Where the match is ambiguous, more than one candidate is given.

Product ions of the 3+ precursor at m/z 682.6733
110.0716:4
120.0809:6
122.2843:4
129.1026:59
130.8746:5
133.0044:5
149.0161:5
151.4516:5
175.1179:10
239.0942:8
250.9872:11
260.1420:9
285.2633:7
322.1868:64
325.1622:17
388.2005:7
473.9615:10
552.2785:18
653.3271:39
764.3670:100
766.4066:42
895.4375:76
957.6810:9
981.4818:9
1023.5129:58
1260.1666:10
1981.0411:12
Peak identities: y1 +R 175.12, y2 +F 322.19, y4 +TE 552.28, y5 +T 653.33, y6 +L 766.41, y7 +E 895.44, b3 +[-17.0265]-QGR 325.16, b7 764.37, b9 +MK 1023.51, internal MK 260.14, internal MKQ 388.20, imm. F 120.08
Call: [-17.0265]-QGRPLNDMKQELTTEFR
Confidence: high
Competing matches: nothing close
PTMs: cyclisation to pyroglutamate on the N-terminus
Elemental formula: C87H140N26O29S
Explained intensity: 73%
Backbone bonds with an ion: 9 of 16
Protein: Interferon epsilon (IFNE, Q86WN2)
Position in protein: 189-205
Species: Homo sapiens
Neutral mass: 2044.998 Da
Residues whose order the peaks leave open: Q1-R3, P4-D7, M8-K9, T14-E15

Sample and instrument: Derived from Homo sapiens. Peptides were produced with trypsin as the protease. The fragmentation method was HCD.